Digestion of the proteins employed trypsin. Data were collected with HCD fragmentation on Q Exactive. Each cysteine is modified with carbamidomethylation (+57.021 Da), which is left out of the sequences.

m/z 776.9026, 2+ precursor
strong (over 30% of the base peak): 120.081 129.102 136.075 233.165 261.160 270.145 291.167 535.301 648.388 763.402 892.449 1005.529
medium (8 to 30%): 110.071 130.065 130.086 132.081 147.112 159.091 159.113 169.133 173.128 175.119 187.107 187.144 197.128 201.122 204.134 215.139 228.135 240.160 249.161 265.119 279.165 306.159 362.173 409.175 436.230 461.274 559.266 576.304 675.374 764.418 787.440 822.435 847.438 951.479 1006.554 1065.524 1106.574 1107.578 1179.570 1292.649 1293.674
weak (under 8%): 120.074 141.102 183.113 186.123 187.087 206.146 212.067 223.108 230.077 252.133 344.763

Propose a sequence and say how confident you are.
1. IFINNEFVDAVSGK (0.99)

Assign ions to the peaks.
120.081 (imm F); 129.102 (y1-H2O); 130.086 (y1-NH3); 147.112 (y1); 186.123 (y2-H2O); 187.107 (y2-NH3); 204.134 (y2); 233.165 (a2); 261.160 (b2); 291.167 (y3); 362.173 (int(FVD)); 461.274 (y5); 559.266 (y6-NH3); 576.304 (y6); 675.374 (y7); 822.435 (y8); 951.479 (y9); 1065.524 (y10); 1179.570 (y11); 1292.649 (y12)

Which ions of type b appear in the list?
b2.

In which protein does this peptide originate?
aldehyde dehydrogenase (NAD(+)) (RRG08_027577, A0AAE1AEU5), residues 47 to 60.

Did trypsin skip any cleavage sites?
Missed cleavages: none.

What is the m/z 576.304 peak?
Ion y6 is the peak at m/z 576.304: the last 6 residues (DAVSGK), charge 1+.